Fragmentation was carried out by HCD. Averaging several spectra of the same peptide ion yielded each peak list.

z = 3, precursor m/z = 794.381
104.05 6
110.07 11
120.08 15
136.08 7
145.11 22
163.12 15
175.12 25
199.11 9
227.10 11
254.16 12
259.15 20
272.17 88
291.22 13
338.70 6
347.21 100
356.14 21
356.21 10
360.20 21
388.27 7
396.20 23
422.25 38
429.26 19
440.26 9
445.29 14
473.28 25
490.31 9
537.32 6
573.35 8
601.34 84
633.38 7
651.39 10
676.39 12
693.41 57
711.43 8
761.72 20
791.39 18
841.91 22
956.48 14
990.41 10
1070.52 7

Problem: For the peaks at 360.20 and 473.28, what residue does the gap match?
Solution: That is a gap of 113.08, so it matches leucine or isoleucine (L/I) (residue mass 113.08).

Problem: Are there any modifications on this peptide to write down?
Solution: Yes, list an iTRAQ 4-plex tag on the N-terminus and phosphorylation on S17.

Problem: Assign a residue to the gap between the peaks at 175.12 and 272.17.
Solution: The difference is 97.05, which corresponds to proline (P), residue mass 97.05.

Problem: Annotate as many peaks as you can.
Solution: y1 +R (175.12); y2 +P (272.17); y6 (791.39); y6++ (396.20); b1 +[iTRAQ4plex]-N (259.15); b2 +T (360.20); b3 +L (473.28); b4 +Q (601.34); b7 +PEE (956.48); y2-H2O (254.16); y4-H3PO4 (440.26); y6-H3PO4 (693.41); y6-H3PO4++ (347.21); y15-H3PO4++ (841.91); a3 (445.29); a4 (573.35); precursor-H3PO4+++ (761.72); internal-PE-CO (199.11); internal-PE (227.10); internal-PEE (356.14); imm(M) (104.05); whole tag (145.11)

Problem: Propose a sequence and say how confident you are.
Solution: [iTRAQ4plex]-NTLQPEEMLSTSDPRVS[Phospho]PR - 99%

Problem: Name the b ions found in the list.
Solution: b1, b2, b3, b4 and b7.

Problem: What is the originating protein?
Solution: Caspase recruitment domain-containing protein 11 (Card11, Q8CIS0), residues 875 to 893.

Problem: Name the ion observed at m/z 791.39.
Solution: For m/z 791.39, the assignment is y6: the last 6 residues (PRVSPR), charge 1+.